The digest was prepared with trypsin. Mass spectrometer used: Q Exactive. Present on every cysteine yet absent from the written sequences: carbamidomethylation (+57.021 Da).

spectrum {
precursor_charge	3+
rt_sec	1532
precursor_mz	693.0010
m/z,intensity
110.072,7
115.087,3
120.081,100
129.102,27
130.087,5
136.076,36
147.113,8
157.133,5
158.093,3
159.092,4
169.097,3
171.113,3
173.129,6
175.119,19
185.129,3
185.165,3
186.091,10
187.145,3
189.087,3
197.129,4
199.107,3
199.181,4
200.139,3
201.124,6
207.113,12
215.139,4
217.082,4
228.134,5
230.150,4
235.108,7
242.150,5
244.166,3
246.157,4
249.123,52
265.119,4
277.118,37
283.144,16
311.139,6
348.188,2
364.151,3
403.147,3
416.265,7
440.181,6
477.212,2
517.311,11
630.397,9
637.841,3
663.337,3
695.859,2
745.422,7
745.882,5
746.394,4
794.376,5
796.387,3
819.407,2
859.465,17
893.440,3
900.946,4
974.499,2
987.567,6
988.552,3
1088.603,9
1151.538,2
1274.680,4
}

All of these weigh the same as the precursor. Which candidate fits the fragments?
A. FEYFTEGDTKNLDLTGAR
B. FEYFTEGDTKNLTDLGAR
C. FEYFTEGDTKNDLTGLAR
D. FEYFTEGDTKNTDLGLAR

Choose C, FEYFTEGDTKNDLTGLAR.

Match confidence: 0.99
What each peak is: immonium F at 120.081, immonium Y at 136.076, int. LA-CO at 157.133, y_1-NH3 at 158.093, int. GL at 171.113, y_1 at 175.119, int. LA at 185.129, int. LT-CO at 187.145, int. DT-CO at 189.087, int. LT-H2O at 197.129, int. LT at 215.139, int. DT at 217.082, int. TK at 230.150, int. GLA at 242.150, y_2 at 246.157, a_2 at 249.123, b_2 at 277.118, int. YF-CO at 283.144, int. YF at 311.139, int. TEGD at 403.147, y_4 at 416.265, b_3 at 440.181, y_5 at 517.311, y_6 at 630.397, y_7 at 745.422, y_14++ at 745.882, y_15++ at 819.407, y_8 at 859.465, y_16++ at 900.946, y_9 at 987.567, y_10 at 1088.603